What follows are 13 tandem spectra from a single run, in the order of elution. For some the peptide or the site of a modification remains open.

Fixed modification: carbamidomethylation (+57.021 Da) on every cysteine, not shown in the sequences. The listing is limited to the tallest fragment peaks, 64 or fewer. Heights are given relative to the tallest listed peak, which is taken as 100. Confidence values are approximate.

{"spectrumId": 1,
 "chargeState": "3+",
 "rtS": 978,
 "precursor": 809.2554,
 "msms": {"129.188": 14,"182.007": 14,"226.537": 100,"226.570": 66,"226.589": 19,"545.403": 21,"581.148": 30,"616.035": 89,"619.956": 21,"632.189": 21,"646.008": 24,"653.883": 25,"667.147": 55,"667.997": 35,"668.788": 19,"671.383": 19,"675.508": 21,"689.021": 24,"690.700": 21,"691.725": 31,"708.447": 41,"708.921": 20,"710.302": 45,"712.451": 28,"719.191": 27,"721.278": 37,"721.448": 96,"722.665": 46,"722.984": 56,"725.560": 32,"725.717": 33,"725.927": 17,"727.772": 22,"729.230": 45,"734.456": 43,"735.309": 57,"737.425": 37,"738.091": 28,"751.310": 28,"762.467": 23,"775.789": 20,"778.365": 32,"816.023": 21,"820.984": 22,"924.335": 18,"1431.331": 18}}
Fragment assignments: no ion series assigned
Best hit: unknown
Precursor neutral mass: 2424.744 Da

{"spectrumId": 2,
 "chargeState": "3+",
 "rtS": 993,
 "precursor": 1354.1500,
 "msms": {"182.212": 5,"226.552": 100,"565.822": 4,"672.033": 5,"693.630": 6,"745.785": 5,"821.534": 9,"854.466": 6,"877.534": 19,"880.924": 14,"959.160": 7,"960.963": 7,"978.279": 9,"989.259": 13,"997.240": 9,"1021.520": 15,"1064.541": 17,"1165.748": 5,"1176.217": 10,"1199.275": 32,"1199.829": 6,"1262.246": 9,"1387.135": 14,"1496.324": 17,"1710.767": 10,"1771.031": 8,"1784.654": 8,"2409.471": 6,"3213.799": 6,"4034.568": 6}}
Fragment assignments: no ion series assigned
Best hit: unidentified
Precursor neutral mass: 4059.428 Da

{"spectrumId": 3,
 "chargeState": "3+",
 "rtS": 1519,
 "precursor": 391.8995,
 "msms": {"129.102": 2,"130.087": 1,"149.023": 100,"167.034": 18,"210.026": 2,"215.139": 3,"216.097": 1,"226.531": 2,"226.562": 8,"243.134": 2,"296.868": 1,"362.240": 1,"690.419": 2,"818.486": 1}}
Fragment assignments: 129.102 is y1-H2O, 130.087 is y1-NH3, 362.240 is y3
Best hit: KEDKPTISKK - 60%
Precursor neutral mass: 1172.677 Da

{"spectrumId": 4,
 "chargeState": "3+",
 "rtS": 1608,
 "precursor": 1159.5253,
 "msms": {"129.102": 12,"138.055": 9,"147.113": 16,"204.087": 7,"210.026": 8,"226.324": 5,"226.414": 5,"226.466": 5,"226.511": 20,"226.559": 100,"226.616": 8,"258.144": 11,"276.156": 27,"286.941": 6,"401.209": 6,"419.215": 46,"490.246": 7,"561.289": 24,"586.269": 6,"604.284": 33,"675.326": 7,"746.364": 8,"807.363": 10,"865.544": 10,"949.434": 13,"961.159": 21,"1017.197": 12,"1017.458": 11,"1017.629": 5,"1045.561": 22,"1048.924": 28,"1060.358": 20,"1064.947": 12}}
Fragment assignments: no ion series assigned
Best hit: no confident match
Precursor neutral mass: 3475.554 Da

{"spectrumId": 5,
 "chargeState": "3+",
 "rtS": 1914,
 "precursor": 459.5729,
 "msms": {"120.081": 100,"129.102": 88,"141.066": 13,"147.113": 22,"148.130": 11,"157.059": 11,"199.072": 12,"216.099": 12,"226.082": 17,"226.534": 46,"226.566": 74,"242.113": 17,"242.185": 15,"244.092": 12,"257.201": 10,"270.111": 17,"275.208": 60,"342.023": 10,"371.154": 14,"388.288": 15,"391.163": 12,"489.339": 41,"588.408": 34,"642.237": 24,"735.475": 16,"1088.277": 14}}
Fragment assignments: no ion series assigned
Best hit: unidentified
Precursor neutral mass: 1375.697 Da

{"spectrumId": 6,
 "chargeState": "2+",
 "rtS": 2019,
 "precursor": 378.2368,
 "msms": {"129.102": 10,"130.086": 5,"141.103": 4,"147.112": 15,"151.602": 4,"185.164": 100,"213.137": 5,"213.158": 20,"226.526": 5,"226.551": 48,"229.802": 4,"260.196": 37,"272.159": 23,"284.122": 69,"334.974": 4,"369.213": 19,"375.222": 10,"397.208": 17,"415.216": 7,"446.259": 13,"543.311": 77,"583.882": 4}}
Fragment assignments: 129.102 is y1-H2O, 130.086 is y1-NH3, 147.112 is y1, 185.164 is a2, 213.158 is b2, 260.196 is y2, 272.159 is y5++, 284.122 is internal-PAD, 375.222 is y3, 397.208 is internal-LPAD, 446.259 is y4, 543.311 is y5
Best hit: VLPADLK - 90%
Modifications: none | Formula: C35H62N8O10 | Precursor mass error: +0.2 ppm | Organism: Fervidobacterium changbaicum | Precursor neutral mass: 754.459 Da | Residues the ladder does not order: V1-L2

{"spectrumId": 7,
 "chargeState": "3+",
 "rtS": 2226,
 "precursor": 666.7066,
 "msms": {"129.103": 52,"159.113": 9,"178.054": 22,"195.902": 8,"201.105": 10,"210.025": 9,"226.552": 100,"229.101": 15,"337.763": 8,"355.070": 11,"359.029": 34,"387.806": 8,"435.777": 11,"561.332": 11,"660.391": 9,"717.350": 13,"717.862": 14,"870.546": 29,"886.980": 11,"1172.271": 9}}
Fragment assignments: 129.103 is y1-H2O, 435.777 is y8++, 561.332 is y5, 870.546 is y8
Best hit: KVPMVSPSSTNPLVTQGKK - 50%; else KVPM[Oxidation]VSPASTNPLVTQGKK - 5%
The evidence is split between these peptides.
Precursor neutral mass: 1997.098 Da

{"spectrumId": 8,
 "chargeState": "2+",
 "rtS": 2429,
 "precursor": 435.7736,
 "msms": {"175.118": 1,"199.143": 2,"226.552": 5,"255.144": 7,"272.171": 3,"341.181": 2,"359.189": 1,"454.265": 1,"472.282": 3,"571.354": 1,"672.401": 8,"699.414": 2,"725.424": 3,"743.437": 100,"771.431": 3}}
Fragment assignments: no ion series assigned
Best hit: not identified
Precursor neutral mass: 869.533 Da

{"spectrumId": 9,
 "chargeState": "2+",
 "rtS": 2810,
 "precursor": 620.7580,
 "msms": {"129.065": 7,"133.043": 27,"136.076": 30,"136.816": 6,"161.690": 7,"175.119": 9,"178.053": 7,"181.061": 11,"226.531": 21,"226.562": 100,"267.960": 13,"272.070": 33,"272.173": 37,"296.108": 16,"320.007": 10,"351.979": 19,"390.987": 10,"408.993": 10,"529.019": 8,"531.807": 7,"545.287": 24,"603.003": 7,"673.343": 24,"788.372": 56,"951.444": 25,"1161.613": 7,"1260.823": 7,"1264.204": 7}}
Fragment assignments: no ion series assigned
Best hit: unknown
Precursor neutral mass: 1239.501 Da

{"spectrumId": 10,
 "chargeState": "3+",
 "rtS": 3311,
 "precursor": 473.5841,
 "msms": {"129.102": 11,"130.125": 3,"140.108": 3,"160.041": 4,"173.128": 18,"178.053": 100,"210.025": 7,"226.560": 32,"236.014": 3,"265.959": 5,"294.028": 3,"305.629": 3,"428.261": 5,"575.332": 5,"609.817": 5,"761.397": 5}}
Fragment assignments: 129.102 is y1-H2O, 173.128 is a2, 575.332 is y5, 609.817 is y11++, 761.397 is y7
Best hit: SIDDVKADVESLK - 85%
Modifications: none | Formula: C60H103N15O24 | Precursor mass error: +0.3 ppm | Organism: Fervidobacterium changbaicum | Precursor neutral mass: 1417.730 Da | Residues the ladder does not order: S1-I2, D3-K6, A7-D8, V9-K13

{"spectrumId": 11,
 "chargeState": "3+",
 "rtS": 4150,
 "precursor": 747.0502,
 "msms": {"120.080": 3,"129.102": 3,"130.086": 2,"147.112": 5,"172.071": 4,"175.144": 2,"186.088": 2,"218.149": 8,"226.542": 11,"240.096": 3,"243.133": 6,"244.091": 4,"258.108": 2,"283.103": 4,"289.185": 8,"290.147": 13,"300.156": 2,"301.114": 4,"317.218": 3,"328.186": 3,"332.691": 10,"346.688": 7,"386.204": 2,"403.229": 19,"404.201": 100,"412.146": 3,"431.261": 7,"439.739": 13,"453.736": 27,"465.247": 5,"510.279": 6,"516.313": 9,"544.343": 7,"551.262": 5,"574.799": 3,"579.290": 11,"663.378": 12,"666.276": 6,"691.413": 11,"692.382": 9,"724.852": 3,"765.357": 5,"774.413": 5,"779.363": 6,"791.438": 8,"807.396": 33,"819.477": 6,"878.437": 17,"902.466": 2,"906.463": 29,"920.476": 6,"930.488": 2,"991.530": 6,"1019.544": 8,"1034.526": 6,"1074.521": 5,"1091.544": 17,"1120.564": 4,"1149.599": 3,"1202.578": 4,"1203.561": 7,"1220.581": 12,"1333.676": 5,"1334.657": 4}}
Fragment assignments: no ion series assigned
Best hit: no peptide assigned
Precursor neutral mass: 2238.129 Da

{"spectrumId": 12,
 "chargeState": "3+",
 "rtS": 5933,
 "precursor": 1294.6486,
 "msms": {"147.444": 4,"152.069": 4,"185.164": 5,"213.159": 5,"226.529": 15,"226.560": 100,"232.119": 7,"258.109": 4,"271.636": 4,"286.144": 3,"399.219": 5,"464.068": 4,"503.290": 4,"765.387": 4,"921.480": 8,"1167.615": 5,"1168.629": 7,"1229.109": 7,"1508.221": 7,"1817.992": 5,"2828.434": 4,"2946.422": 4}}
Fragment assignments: 185.164 is a2, 213.159 is b2, 399.219 is b4, 503.290 is y5, 765.387 is y7, 921.480 is y9, 1167.615 is y11, 1229.109 is y24++
Best hit: LVADIDLQGANWEPIGTYSSNLAQSAFVGVFDGNGKK - 60%
Precursor neutral mass: 3880.924 Da

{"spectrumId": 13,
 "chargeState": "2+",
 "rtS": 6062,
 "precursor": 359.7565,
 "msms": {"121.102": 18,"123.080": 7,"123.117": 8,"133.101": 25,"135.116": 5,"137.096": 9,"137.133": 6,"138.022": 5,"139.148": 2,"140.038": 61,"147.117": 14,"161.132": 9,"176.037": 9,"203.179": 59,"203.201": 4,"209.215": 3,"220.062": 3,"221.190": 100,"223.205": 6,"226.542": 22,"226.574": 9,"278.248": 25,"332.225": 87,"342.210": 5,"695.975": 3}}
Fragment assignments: no ion series assigned
Best hit: unknown
Precursor neutral mass: 717.498 Da

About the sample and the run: Taxonomy: Fervidobacterium changbaicum. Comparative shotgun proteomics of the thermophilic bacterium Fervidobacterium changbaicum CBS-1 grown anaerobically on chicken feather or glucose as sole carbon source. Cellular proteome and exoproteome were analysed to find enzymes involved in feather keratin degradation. Recorded for this sample: strain: CBS-1; genome: CP026721. The peptides come from proteins digested with trypsin. For these measurements the instrument was Orbitrap Exploris 480.